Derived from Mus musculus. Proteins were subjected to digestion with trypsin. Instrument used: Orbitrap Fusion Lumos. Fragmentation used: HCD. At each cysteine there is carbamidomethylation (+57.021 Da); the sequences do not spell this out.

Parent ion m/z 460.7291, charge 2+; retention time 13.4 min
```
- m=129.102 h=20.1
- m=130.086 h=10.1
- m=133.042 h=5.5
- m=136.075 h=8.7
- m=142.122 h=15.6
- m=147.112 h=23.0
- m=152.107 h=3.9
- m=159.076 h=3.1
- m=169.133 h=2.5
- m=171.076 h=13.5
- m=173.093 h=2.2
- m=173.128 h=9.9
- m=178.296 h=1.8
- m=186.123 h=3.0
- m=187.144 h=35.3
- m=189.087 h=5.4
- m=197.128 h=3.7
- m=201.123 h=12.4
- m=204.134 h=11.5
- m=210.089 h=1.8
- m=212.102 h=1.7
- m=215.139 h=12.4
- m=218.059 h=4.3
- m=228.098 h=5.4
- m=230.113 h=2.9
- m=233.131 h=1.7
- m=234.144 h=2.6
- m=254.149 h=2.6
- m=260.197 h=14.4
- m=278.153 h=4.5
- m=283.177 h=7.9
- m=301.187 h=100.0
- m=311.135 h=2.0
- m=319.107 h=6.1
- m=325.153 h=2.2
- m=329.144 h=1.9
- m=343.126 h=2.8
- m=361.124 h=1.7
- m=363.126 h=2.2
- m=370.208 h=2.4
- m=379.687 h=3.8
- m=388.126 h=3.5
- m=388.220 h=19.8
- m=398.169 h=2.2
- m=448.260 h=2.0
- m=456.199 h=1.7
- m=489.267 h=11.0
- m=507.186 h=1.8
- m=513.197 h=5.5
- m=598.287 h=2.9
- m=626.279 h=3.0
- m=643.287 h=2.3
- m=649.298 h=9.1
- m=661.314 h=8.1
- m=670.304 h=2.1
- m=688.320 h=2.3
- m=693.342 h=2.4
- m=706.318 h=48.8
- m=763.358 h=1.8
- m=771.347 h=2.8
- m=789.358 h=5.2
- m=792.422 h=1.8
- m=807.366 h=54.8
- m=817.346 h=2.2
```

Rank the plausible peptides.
{"ITGCTSPGK": "99%"}

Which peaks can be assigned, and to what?
147.11 y1, 204.13 y2, 301.19 y3, 388.22 y4, 489.27 y5, 649.30 y6, 325.15 y6(2+), 706.32 y7, 807.37 y8, 215.14 b2, 129.10 y1-18, 130.09 y1-17, 186.12 y2-18, 283.18 y3-18, 370.21 y4-18, 789.36 y8-18, 197.13 b2-18, 254.15 b3-18, 187.14 a2, 159.08 internal TG, 171.08 internal TS-18, 189.09 internal TS, 218.06 internal GC, 319.11 internal TGC, 133.04 immonium C(cam)